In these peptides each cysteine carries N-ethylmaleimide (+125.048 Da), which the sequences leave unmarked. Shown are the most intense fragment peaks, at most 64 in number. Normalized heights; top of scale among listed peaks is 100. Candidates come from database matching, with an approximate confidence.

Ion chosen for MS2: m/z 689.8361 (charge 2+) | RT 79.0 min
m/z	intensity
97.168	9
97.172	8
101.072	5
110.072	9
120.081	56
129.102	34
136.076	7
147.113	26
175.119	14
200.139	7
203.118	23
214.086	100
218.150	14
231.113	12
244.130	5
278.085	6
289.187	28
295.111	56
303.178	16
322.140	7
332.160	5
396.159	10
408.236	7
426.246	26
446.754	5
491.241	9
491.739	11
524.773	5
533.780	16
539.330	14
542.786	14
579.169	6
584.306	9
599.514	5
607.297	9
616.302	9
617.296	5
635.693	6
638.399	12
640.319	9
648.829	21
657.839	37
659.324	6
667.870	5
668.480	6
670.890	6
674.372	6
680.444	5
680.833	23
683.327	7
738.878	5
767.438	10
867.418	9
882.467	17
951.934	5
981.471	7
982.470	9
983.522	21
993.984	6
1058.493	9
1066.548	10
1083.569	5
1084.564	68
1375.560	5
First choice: FM(ox)TTDEVIHAAK (secure)
PTMs: oxidation on M2 | Chemical formula: C60H95N15O20S | Monoisotopic mass: 1377.6599 Da | Mass error: -1.6 ppm | Bonds covered: 11 of 11 | Stretches of unproven order: none
Assignments:
97.168	9	unassigned
97.172	8	unassigned
101.072	5	unassigned
110.072	9	immonium H
120.081	56	immonium F
129.102	34	y1-H2O
136.076	7	unassigned
147.113	26	y1
175.119	14	unassigned
200.139	7	y2-H2O
203.118	23	unassigned
214.086	100	unassigned
218.150	14	y2
231.113	12	b2-CH4SO
244.130	5	unassigned
278.085	6	unassigned
289.187	28	y3
295.111	56	b2
303.178	16	unassigned
322.140	7	unassigned
332.160	5	b3-CH4SO
396.159	10	b3
408.236	7	y4-H2O
426.246	26	y4
446.754	5	unassigned
491.241	9	unassigned
491.739	11	unassigned
524.773	5	unassigned
533.780	16	y10-H2O++
539.330	14	y5
542.786	14	y10++
579.169	6	unassigned
584.306	9	y11-CH4SO++
599.514	5	unassigned
607.297	9	y11-H2O++
616.302	9	y11++
617.296	5	unassigned
635.693	6	unassigned
638.399	12	y6
640.319	9	unassigned
648.829	21	unassigned
657.839	37	precursor-CH4SO++
659.324	6	unassigned
667.870	5	unassigned
668.480	6	unassigned
670.890	6	unassigned
674.372	6	unassigned
680.444	5	unassigned
680.833	23	precursor-H2O++
683.327	7	unassigned
738.878	5	unassigned
767.438	10	y7
867.418	9	unassigned
882.467	17	y8
951.934	5	unassigned
981.471	7	unassigned
982.470	9	unassigned
983.522	21	y9
993.984	6	unassigned
1058.493	9	unassigned
1066.548	10	y10-H2O
1083.569	5	unassigned
1084.564	68	y10
1375.560	5	unassigned

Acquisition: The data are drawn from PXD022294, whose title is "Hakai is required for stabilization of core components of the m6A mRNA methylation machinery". Species sampled: Drosophila melanogaster. The sample: strain: S2R+; material: cells; genotype: control knockdown (lacZ dsRNA). Protease used: trypsin. The instrument was Q Exactive Plus, and the fragmentation method was HCD.